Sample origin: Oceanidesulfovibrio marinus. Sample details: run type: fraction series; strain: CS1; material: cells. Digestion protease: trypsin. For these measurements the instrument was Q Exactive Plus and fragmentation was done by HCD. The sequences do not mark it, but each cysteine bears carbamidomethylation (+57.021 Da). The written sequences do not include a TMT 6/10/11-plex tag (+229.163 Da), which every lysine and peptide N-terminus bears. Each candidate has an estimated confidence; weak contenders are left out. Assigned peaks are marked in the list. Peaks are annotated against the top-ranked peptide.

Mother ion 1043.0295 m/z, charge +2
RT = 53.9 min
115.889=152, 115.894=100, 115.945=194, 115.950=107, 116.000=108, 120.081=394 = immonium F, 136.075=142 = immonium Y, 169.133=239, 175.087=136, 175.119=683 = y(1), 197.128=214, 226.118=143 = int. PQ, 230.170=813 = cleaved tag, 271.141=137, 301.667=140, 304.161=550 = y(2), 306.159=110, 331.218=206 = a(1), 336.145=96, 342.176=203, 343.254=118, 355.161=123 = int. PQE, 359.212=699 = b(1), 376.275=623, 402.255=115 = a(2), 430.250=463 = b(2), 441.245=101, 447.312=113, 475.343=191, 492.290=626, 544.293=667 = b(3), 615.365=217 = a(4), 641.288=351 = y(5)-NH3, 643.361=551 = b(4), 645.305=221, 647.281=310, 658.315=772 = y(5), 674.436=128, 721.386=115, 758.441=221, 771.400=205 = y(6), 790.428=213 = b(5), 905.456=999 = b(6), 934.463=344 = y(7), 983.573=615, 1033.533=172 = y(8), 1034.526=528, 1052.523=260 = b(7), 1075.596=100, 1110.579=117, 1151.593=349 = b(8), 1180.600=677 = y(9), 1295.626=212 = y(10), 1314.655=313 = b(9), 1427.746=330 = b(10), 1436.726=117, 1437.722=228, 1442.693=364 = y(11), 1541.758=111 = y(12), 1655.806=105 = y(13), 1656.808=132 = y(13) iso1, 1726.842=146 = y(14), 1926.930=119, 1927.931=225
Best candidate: EANVFN(deam)FVYLPQEER, probability 0.99
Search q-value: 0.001
Order not shown by the fragments: P11-E13